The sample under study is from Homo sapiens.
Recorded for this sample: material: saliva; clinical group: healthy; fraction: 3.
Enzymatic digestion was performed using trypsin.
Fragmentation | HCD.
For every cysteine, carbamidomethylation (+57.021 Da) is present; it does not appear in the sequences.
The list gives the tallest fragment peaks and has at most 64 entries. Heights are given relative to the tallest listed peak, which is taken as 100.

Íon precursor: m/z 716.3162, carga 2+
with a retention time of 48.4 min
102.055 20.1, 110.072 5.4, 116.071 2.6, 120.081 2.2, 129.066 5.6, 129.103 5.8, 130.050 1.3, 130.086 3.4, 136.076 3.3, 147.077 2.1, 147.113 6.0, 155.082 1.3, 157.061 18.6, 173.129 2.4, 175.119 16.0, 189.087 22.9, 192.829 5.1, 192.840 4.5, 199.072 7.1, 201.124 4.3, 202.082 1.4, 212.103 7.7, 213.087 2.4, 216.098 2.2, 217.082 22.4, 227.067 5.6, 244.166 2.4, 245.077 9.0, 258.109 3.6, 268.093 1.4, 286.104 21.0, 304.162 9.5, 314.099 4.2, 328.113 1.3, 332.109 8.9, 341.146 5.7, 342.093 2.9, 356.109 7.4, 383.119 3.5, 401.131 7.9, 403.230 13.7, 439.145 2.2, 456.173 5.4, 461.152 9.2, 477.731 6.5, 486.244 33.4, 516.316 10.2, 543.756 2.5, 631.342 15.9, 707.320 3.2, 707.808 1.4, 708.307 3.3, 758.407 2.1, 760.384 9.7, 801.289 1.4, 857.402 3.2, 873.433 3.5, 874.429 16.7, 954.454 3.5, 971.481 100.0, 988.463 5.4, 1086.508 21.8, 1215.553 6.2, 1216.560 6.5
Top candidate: (+42.01)-SSEDPNEDIVER
Chance of being right: 99%
Mods: acetylation on the N-terminus
Formula: C57H90N16O27
Theoretical neutral mass: 1430.6161 Da
Matched intensity: 74%
Cleavages seen: 11 of 11
Neutral mass: 1430.618 Da
Order not fixed by the main ion series: none
Fragment assignments:
- y8, 971.481
- y8++, 486.244
- a2, 189.087
- b2, 217.082
- y9, 1086.508
- a1, 102.055
- y7, 874.429
- y1, 175.119
- y5, 631.342
- y3, 403.230
- y4, 516.316
- y6, 760.384
- y2, 304.162
- b4, 461.152
- int(ED), 245.077
- int(SED), 332.109
- int(PN), 212.103
- b2-H2O, 199.072
- y10 isotope, 1216.560
- y8-NH3++, 477.731
- y10, 1215.553
- int(PNE), 341.146
- int(ED-H2O), 227.067
- int(EDPN), 456.173
- int(SED-H2O), 314.099
- y8-NH3, 954.454
- y7-NH3, 857.402
- y9++, 543.756
- int(DP), 213.087
- b7, 801.289
- precursor-NH3++, 707.808
- b1, 130.050
- b3-H2O, 328.113